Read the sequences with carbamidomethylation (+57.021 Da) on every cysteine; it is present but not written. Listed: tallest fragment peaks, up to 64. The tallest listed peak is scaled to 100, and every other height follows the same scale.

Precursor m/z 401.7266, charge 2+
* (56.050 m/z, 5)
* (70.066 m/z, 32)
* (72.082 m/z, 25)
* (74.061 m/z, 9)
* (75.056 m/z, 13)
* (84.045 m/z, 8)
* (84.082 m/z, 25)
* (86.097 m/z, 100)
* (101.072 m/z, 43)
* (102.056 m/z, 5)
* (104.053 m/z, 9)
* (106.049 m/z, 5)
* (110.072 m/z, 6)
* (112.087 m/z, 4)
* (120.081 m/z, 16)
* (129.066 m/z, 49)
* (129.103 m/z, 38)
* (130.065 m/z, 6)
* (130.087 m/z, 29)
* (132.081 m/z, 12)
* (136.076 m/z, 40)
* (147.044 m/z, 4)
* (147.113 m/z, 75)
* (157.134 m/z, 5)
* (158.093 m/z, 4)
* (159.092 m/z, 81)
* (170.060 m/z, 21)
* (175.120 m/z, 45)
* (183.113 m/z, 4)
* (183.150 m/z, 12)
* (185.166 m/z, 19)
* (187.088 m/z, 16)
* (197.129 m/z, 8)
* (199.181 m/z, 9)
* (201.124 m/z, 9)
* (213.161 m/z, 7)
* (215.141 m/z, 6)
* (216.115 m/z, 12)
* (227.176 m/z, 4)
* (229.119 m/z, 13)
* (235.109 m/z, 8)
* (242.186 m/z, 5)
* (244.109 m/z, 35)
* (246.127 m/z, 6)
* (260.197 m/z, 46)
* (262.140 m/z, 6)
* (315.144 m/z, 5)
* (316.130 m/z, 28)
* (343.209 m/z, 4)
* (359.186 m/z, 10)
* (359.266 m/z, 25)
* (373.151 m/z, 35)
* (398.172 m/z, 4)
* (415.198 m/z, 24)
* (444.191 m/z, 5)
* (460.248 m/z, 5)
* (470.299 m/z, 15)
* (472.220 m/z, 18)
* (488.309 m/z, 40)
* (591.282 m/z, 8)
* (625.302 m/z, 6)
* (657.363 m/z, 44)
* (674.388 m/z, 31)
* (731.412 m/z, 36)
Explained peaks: 147.113 -> y1+ | 260.197 -> y2+ | 359.266 -> y3+ | 488.309 -> y4+ | 674.388 -> y5+ | 731.412 -> y6+ | 129.066 -> b2+ | 315.144 -> b3+ | 444.191 -> b4+ | 129.103 -> y1-H2O+ | 130.087 -> y1-NH3+ | 242.186 -> y2-H2O+ | 470.299 -> y4-H2O+ | 657.363 -> y5-NH3+ | 101.072 -> a2+ | 185.166 -> int(VI-CO) | 201.124 -> int(EV-CO) | 213.161 -> int(VI) | 216.115 -> int(GW-CO) | 229.119 -> int(EV) | 244.109 -> int(GW) | 316.130 -> int(WE) | 373.151 -> int(GWE) | 415.198 -> int(WEV) | 472.220 -> int(GWEV) | 72.082 -> immonium V | 84.045 -> immonium E-H2O | 84.082 -> immonium K-NH3 | 86.097 -> immonium L/I | 102.056 -> immonium E | 159.092 -> immonium W
Proposed sequence: AGWEVIK
P(correct): 0.99
Alternative assignments: none close
PTMs: none; Intensity explained: 73%; Bond coverage: 6 of 6; From protein: ABC transporter domain-containing protein (SMACR_06701, A0A8S8ZTT0); Species: Sordaria macrospora; Observed mass: 801.439 Da

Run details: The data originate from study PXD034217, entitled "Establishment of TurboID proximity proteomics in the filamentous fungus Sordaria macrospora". Organism: Sordaria macrospora. Sample details: material: mycelium; medium: Sordaria Westergaard's medium with 50 nM biotin and 40 mg/L arginine; time: 4 days growth; treatment: biotin boost 10 µM, 30 min; extract: biotin affinity purification (Strep-Tactin). Digestion enzyme: trypsin. MS used: Q Exactive HF. Peaks come from MaxQuant's processed lists, in which most multiply charged fragments are given as 1+.